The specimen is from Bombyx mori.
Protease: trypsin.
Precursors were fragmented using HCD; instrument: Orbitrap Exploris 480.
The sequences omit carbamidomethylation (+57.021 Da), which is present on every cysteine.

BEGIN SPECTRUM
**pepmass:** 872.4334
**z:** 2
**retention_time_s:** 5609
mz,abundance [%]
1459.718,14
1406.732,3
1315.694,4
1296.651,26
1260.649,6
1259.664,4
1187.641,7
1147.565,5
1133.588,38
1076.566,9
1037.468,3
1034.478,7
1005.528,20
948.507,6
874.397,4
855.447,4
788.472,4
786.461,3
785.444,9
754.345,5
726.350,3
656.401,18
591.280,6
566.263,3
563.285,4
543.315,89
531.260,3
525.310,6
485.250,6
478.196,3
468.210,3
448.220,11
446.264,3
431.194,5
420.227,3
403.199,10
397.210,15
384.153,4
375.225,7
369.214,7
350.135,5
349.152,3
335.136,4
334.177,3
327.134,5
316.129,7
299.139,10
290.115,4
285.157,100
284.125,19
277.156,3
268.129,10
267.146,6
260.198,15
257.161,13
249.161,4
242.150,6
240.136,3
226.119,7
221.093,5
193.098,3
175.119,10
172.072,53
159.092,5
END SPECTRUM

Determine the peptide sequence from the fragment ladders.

The precursor ion (m/z 872.4334, charge 2+) has a neutral mass of 1742.852 Da.

The y ladder begins at 19.018 (water plus a proton) and is read from the C-terminus:
y2 260.198: +241.180 = a gap that fits K + L/I (order open)
y3 375.225: +115.027 = D
y4 446.264: +71.039 = A
y5 543.315: +97.051 = P
y6 656.401: +113.086 = L/I
y7 785.444: +129.043 = E
y8 948.507: +163.063 = Y
y9 1005.528: +57.021 = G
y10 1076.566: +71.038 = A
y11 1133.588: +57.022 = G
y12 1296.651: +163.063 = Y
y13 1459.718: +163.067 = Y
Gap between the last y ion and the whole peptide (MH+): 284.14 = a gap that fits F + H, or Q + R (order open)

b series from the N-terminal end, starting value H+ (1.007):
b2 172.072: +171.065 = a gap that fits G + N (order open)
b3 285.157: +113.085 = L/I
b4 448.220: +163.063 = Y

These singly charged ions give only part of the sequence: [171.065]LYYGAGYELPAD[241.180]. Mass does not tell L from I, so L stands for either.

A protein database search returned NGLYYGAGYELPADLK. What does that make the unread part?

NG accounts for the 171.065 gap (calc. 171.064).
LK accounts for the 241.180 gap (calc. 241.179).
Whole peptide: calculated 1742.852 Da, measured 1742.852.

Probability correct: 99%
Assignments:
mz,ion
260.198,y2
375.225,y3
446.264,y4
543.315,y5
656.401,y6
785.444,y7
948.507,y8
1005.528,y9
1076.566,y10
1133.588,y11
1296.651,y12
1459.718,y13
172.072,b2
285.157,b3
448.220,b4
525.310,y5-H2O
267.146,b3-H2O
268.129,b3-NH3
431.194,b4-NH3
257.161,a3
420.227,a4
193.098,int(YG-CO)
221.093,int(YG)
249.161,int(LY-CO)
277.156,int(LY)
284.125,int(PAD)
299.139,int(YY-CO)
327.134,int(YY)
334.177,int(GLY)
349.152,int(YGAG)
350.135,int(GYE)
397.210,int(LPAD)